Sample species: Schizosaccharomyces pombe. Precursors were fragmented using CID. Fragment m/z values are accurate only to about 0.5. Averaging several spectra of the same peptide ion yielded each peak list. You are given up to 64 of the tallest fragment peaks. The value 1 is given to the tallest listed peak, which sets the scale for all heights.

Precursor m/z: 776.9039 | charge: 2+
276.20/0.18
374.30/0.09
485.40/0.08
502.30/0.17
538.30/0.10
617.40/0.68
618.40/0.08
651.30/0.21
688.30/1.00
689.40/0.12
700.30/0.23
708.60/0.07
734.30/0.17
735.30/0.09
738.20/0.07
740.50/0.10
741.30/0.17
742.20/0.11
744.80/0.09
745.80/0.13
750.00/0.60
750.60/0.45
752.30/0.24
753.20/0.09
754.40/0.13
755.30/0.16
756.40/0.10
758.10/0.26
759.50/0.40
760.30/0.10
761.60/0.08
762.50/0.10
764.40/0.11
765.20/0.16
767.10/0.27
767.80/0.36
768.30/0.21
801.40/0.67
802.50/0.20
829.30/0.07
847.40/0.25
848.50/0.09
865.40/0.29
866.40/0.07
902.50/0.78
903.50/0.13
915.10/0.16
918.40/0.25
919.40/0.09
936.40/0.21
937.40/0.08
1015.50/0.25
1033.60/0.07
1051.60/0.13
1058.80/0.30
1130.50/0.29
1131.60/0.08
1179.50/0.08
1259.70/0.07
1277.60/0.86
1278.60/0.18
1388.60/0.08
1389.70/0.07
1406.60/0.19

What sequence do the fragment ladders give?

The neutral mass is 1551.793 Da for the 2+ precursor at m/z 776.9039.

y series, C-terminal residue first, counted from water plus a proton (19.018):
y? 374.30: +355.28 = a stretch of undetermined residues
y? 502.30: +128.00 = K/Q
y? 617.40: +115.10 = D
y? 688.30: +70.90 = A
y? 801.40: +113.10 = L/I
y? 902.50: +101.10 = T
y? 1015.50: +113.00 = L/I
y? 1130.50: +115.00 = D
y? 1277.60: +147.10 = F
Step from the final y ion to the whole peptide (MH+): 275.20 = a gap that may be F + K/Q, or K/Q + M(+15.99) (this step gives no order)

Beginning at a proton (1.007), read the b ions from the N-terminus:
b2 276.20: +275.19 = a gap that may be F + K/Q, or K/Q + M(+15.99) (this step gives no order)
b4 538.30: +262.10 = a gap that may be D + F, or D + M(+15.99), or M + M, or V + Y (this step gives no order)
b5 651.30: +113.00 = L/I
b6 752.30: +101.00 = T
b7 865.40: +113.10 = L/I
b8 936.40: +71.00 = A
b9 1051.60: +115.20 = D
b10 1179.50: +127.90 = K/Q
b12 1406.60: +227.10 = a gap that may be A + R, or K/Q + V, or L/I + N (this step gives no order)
Delta (MH+ - H2O - last b): 128.19 = K/Q

Result: {275.19}FDLTLAD(K/Q){227.10}(K/Q), incomplete where a mass is shown. Any L could be I.

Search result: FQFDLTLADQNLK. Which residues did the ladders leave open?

FQ accounts for the 275.19 gap (calc. 275.127).
NL accounts for the 227.10 gap (calc. 227.127).
Total: 1551.793 Da calculated, 1551.793 Da from the precursor.

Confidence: 99%
Explained peaks:
m/z 374.30: y3+
m/z 502.30: y4+
m/z 617.40: y5+
m/z 688.30: y6+
m/z 801.40: y7+
m/z 902.50: y8+
m/z 1015.50: y9+
m/z 1130.50: y10+
m/z 1277.60: y11+
m/z 276.20: b2+
m/z 538.30: b4+
m/z 651.30: b5+
m/z 752.30: b6+
m/z 865.40: b7+
m/z 936.40: b8+
m/z 1051.60: b9+
m/z 1179.50: b10+
m/z 1406.60: b12+
m/z 1259.70: y11-H2O+
m/z 734.30: b6-H2O+
m/z 847.40: b7-H2O+
m/z 918.40: b8-H2O+
m/z 1033.60: b9-H2O+
m/z 1388.60: b12-H2O+ or y12-NH3+
m/z 767.80: precursor-H2O++
m/z 618.40: y5+ 13C
m/z 689.40: y6+ 13C
m/z 753.20: b6+ 13C
m/z 802.50: y7+ 13C
m/z 848.50: b7-H2O+ 13C
m/z 866.40: b7+ 13C
m/z 903.50: y8+ 13C
m/z 937.40: b8+ 13C
m/z 1131.60: y10+ 13C
m/z 1278.60: y11+ 13C